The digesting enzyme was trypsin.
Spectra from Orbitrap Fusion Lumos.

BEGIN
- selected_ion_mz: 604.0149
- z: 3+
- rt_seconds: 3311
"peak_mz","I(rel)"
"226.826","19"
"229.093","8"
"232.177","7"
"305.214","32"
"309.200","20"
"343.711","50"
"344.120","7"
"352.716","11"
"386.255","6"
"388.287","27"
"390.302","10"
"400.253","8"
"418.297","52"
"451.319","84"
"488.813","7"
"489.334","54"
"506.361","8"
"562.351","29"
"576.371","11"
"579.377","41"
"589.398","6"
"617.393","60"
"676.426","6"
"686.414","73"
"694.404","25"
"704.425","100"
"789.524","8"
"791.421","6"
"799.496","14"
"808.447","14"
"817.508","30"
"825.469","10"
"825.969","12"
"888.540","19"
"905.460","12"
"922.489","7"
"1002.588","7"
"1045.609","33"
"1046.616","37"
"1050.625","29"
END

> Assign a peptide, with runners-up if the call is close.
[TMTpro]-LAQSLANNDQK[TMTpro]
Match probability: 99%

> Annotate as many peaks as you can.
451.319: y1+ +K[TMTpro]
579.377: y2+ +Q
694.404: y3+ +D
808.447: y4+ +N
922.489: y5+ +N
418.297: b1+ +[TMTpro]-L
489.334: b2+ +A
617.393: b3+ +Q
704.425: b4+ +S
817.508: b5+ +L
888.540: b6+ +A
1002.588: b7+ +N
562.351: y2-NH3+
791.421: y4-NH3+
905.460: y5-NH3+
686.414: b4-H2O+
799.496: b5-H2O+
390.302: a1+
589.398: a3+
676.426: a4+
229.093: int. NN
344.120: int. NND
305.214: cleaved tag

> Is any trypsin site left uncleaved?
None.

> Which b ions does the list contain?
b1, b2, b3, b4, b5, b6 and b7.

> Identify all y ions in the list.
y1, y2, y3, y4 and y5.